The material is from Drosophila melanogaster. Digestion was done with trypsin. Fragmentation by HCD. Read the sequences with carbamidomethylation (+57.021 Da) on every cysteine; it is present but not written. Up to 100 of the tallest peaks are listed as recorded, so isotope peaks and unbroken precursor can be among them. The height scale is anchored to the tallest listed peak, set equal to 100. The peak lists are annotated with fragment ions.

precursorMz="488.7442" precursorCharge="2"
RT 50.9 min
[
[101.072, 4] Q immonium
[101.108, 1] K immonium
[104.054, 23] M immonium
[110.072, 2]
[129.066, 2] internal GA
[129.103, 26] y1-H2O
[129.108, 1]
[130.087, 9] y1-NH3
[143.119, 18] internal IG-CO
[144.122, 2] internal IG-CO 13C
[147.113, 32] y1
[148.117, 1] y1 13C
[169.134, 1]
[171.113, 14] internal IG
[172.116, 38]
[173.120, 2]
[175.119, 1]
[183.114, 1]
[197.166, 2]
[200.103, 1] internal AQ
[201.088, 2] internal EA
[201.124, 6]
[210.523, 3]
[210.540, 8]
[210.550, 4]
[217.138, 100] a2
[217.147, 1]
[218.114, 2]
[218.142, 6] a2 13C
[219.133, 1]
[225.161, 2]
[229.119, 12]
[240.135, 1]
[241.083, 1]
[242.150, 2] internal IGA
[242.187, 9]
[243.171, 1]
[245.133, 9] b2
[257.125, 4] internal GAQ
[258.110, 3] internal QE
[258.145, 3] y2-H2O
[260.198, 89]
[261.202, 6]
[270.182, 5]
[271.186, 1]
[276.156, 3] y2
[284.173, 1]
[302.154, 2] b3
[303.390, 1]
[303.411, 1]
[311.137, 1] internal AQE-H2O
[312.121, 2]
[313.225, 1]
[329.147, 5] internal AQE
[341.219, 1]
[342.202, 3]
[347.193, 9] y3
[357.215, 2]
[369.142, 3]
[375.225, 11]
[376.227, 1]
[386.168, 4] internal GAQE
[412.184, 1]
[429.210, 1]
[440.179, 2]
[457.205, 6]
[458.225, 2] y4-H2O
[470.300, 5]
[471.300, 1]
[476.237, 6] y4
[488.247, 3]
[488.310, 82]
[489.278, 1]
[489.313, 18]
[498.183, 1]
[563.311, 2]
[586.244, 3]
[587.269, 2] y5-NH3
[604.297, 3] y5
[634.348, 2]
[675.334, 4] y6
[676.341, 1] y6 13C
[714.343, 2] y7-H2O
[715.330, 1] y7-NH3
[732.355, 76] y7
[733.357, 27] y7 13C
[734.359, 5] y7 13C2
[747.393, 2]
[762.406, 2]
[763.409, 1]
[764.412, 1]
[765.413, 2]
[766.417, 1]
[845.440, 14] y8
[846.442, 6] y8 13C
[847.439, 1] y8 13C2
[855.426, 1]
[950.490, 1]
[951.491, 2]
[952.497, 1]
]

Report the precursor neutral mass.
Applying (m/z − 1.00728) × 2 yields 975.474 Da.

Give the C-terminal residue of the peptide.
Lysine (K)

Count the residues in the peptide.
Peptide length = 9 residues.

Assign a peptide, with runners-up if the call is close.
MIGAQEAEK 99%

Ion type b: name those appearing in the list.
b2 and b3.

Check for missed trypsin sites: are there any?
None.

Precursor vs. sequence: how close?
That is an error of +4.4 ppm, since the calculated m/z is 488.7420.